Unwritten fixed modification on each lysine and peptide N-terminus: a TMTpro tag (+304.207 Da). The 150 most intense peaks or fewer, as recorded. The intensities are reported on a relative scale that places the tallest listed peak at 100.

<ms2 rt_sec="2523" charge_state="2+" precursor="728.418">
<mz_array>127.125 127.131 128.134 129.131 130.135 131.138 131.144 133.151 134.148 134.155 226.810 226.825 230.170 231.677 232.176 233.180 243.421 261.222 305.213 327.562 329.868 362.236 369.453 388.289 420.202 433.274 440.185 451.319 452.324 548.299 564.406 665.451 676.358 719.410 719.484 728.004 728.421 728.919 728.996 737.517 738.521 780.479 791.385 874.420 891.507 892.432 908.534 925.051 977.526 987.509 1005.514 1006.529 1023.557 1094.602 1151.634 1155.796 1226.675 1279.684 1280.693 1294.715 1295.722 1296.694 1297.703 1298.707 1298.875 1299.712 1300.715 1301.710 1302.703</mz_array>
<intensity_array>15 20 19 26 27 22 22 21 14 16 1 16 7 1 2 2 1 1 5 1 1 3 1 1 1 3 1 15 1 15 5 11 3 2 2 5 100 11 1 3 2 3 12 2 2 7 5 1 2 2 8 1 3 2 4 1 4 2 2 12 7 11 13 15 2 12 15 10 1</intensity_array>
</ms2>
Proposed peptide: GADQDTIK, probability 0.99
Modified residues: only the fixed ones
Monoisotopic mass: 1454.8226 Da
Share of listed intensity explained: 72%
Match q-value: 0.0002
Protein: Chaperone protein DnaJ (dnaJ, Q6MNG0)
Organism: Bdellovibrio bacteriovorus
Observed mass: 1454.821 Da
Stretches of unproven order: none
Assignments:
127.125 → tag reporter
127.131 → tag reporter
128.134 → tag reporter
129.131 → tag reporter
130.135 → tag reporter
131.138 → tag reporter
131.144 → tag reporter
133.151 → tag reporter
134.148 → tag reporter
134.155 → tag reporter
305.213 → tag ion
362.236 → b1
433.274 → b2
451.319 → y1
452.324 → y1 iso1
548.299 → b3
564.406 → y2
665.451 → y3
676.358 → b4
719.410 → prec-18^2+
728.421 → prec^2+
728.919 → prec^2+ iso1
780.479 → y4
791.385 → b5
874.420 → b6-18
891.507 → y5-17
892.432 → b6
908.534 → y5
977.526 → a7
987.509 → b7-18
1005.514 → b7
1023.557 → y6
1094.602 → y7

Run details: The sample was obtained from Bdellovibrio bacteriovorus HD100. Sample conditions: strain: HD100 and K-12 MG1655; material: cell pellet; genotype: wild type; medium: Ca/HEPES buffer. Digestion protease: trypsin. For these measurements the instrument was Orbitrap Fusion Lumos.